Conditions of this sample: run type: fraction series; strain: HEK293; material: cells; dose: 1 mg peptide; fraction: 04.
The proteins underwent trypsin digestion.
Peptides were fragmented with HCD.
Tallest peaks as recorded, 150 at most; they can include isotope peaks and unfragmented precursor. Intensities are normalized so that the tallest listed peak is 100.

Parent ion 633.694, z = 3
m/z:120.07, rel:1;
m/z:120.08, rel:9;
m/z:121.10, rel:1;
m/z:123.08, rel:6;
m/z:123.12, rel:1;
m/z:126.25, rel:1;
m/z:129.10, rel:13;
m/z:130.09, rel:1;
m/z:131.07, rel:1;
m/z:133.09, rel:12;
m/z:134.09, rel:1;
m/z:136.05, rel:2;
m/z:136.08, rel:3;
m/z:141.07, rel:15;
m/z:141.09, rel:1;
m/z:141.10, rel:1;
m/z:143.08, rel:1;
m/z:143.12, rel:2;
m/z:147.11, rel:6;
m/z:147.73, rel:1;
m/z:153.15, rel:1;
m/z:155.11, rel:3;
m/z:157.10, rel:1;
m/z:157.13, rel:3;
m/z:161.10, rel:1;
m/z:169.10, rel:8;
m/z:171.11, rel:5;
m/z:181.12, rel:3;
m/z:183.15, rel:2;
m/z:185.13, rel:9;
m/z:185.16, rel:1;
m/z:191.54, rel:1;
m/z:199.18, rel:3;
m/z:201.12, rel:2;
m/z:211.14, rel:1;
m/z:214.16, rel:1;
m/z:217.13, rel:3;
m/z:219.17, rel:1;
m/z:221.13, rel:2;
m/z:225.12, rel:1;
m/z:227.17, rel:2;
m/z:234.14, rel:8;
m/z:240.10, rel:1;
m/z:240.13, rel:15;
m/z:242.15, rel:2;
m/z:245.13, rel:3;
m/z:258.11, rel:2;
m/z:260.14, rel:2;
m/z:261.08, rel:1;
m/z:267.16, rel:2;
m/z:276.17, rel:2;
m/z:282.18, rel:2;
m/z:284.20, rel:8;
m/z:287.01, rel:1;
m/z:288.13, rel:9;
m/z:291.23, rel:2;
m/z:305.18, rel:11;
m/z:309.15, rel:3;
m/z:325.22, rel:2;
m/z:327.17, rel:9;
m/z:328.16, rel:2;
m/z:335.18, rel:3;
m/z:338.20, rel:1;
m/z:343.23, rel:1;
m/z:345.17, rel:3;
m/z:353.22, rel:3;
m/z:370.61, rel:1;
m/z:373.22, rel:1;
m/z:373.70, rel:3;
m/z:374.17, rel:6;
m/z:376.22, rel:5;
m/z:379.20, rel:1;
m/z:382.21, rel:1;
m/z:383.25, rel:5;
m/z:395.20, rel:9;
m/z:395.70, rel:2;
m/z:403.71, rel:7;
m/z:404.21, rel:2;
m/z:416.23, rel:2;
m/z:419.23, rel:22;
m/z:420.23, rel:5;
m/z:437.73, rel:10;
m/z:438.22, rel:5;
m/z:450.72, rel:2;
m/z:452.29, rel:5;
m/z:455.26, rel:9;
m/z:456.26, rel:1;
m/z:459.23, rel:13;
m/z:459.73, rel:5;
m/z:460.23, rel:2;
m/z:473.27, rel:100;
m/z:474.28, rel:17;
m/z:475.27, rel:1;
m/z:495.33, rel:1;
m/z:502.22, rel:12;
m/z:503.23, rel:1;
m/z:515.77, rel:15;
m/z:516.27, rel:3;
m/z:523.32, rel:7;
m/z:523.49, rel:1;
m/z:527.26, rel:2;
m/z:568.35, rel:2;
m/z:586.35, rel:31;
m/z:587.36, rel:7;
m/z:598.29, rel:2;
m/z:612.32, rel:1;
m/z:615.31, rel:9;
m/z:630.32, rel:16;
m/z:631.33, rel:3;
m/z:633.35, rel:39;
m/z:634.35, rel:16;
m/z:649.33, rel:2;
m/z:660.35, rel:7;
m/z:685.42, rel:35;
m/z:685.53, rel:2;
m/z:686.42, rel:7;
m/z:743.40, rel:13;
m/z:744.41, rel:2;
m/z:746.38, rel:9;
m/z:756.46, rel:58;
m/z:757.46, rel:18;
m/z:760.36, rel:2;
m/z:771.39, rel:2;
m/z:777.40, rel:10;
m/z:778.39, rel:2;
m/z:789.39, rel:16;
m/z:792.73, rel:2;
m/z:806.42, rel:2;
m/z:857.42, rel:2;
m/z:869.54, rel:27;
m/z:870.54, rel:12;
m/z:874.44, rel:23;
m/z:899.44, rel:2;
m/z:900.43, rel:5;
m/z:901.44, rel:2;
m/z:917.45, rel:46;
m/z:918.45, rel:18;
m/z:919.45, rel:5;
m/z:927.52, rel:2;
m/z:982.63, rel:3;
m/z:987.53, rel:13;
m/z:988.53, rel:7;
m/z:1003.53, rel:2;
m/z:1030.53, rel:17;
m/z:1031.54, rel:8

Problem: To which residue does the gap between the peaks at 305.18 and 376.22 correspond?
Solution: Observed 71.04, residue mass 71.04, matched to alanine (A).

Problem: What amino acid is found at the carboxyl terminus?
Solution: That is lysine (K).

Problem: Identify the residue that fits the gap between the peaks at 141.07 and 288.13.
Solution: The interval measures 147.06 and matches phenylalanine (F), residue mass 147.07.

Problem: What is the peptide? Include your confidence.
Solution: [Carbamyl]-PFKPFEQLLAVLPAASK, very strong

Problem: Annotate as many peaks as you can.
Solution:
| m/z | ion |
|---|---|
| 120.08 | imm F |
| 129.10 | y1-H2O |
| 130.09 | y1-NH3 |
| 141.07 | b1 |
| 141.10 | int. PA-CO |
| 143.08 | int. AA |
| 143.12 | int. AV-CO |
| 147.11 | y1 |
| 157.13 | int. LA-CO |
| 169.10 | int. PA |
| 171.11 | int. AV |
| 183.15 | int. LP-CO |
| 185.13 | int. LA |
| 199.18 | int. LL-CO |
| 211.14 | int. LP |
| 214.16 | int. QL-CO |
| 217.13 | int. PF-CO |
| 227.17 | int. LL |
| 234.14 | y2 |
| 240.10 | int. EQ-H2O |
| 240.13 | int. PAA |
| 242.15 | int. QL |
| 245.13 | int. PF |
| 258.11 | int. EQ |
| 260.14 | a2 |
| 276.17 | int. FK |
| 282.18 | int. LPA |
| 284.20 | int. LAV |
| 288.13 | b2 |
| 305.18 | y3 |
| 327.17 | int. PAAS |
| 353.22 | int. LPAA |
| 373.22 | int. FKP |
| 374.17 | int. PFE |
| 376.22 | y4 |
| 395.20 | b6 2+ |
| 395.70 | b6 2+ M+1 |
| 416.23 | b3 |
| 450.72 | b7-NH3 2+ |
| 455.26 | y5-H2O |
| 456.26 | y5-H2O M+1 |
| 459.23 | b7 2+ |
| 459.73 | b7 2+ M+1 |
| 460.23 | b7 2+ M+2 |
| 473.27 | y5 |
| 474.28 | y5 M+1 |
| 475.27 | y5 M+2 |
| 515.77 | b8 2+ |
| 516.27 | b8 2+ M+1 |
| 586.35 | y6 |
| 587.36 | y6 M+1 |
| 615.31 | int. PFEQL |
| 660.35 | b5 |
| 685.42 | y7 |
| 686.42 | y7 M+1 |
| 756.46 | y8 |
| 757.46 | y8 M+1 |
| 771.39 | b6-H2O |
| 789.39 | b6 |
| 869.54 | y9 |
| 870.54 | y9 M+1 |
| 899.44 | b7-H2O |
| 900.43 | b7-NH3 |
| 901.44 | b7-NH3 M+1 |
| 917.45 | b7 |
| 918.45 | b7 M+1 |
| 919.45 | b7 M+2 |
| 982.63 | y10 |
| 1030.53 | b8 |
| 1031.54 | b8 M+1 |

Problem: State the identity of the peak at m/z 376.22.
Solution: For m/z 376.22, the assignment is y4: the last 4 residues (AASK), charge 1+.

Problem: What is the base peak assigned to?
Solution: Identity of m/z 473.27: y5 - the last 5 residues (PAASK), charge 1+.